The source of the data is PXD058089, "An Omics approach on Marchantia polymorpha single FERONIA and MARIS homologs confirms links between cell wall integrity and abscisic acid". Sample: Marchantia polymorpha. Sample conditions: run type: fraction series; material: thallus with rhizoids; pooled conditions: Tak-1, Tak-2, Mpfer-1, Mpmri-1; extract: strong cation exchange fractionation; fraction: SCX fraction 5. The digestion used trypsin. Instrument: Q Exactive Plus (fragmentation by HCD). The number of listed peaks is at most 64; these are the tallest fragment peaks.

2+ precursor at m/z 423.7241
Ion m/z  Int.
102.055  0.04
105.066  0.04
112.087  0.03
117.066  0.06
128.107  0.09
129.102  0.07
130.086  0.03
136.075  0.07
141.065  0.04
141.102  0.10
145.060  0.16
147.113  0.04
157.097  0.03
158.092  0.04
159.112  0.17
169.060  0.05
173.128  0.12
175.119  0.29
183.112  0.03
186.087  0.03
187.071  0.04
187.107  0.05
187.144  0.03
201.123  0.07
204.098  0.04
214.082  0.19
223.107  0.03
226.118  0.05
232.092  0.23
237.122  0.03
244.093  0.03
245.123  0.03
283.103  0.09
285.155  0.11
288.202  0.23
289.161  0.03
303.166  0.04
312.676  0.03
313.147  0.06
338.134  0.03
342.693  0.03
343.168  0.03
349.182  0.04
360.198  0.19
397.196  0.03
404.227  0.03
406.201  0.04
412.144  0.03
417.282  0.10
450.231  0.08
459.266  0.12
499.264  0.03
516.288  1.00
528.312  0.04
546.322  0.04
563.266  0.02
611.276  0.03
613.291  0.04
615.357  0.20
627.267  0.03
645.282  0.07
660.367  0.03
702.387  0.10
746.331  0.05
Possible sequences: {"SGSVGVANR": 0.99}
PTMs: none
Matched intensity: 62%
Backbone bonds with an ion: 7 of 8
Source protein: LysM domain-containing protein (AXG93_4448s1050, A0A176VD03)
Position in protein: 1395-1403
Species: Marchantia polymorpha
Observed mass: 845.434 Da
Order not fixed by the main ion series: S1-G2
What each peak is:
immonium R-17 112.087
a2 117.066
internal-VG-28 129.102
b2 145.060
internal-VG 157.097
y1-17 158.092
internal-SV-28 159.112
y1 175.119
internal-AN 186.087
internal-SV 187.107
a3 204.098
b3-18 214.082
b3 232.092
internal-VAN 285.155
y2 289.161
b4-18 313.147
y7-18^2 342.693
y3-17 343.168
y3 360.198
y4 459.266
y5-17 499.264
y5 516.288
y6 615.357
y7 702.387